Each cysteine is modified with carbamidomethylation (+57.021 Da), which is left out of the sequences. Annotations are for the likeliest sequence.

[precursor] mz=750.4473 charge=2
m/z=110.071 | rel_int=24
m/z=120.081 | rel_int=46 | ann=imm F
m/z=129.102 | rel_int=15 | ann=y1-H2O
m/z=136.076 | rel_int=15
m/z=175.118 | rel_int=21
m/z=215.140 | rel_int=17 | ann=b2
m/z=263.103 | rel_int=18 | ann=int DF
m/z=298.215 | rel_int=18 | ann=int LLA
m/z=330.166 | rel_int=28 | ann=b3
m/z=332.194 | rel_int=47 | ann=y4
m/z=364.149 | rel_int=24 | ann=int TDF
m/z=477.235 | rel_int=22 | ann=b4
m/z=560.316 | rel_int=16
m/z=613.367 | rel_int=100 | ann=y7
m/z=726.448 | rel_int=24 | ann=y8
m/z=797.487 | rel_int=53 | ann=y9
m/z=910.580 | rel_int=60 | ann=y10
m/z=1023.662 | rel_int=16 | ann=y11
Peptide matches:
- ITDFLLALPAIGAGK [99%]
Chemical formula: C71H118N16O19 | Theoretical neutral mass: 1498.8759 Da | Intensity explained: 87% | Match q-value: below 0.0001 | Order not fixed by the main ion series: I1-T2, P9-I11, G12-K15

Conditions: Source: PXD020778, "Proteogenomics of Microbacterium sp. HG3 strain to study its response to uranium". Origin (species): Microbacterium sp. Enzyme used for proteolysis: trypsin. Spectra were acquired on Q Exactive HF.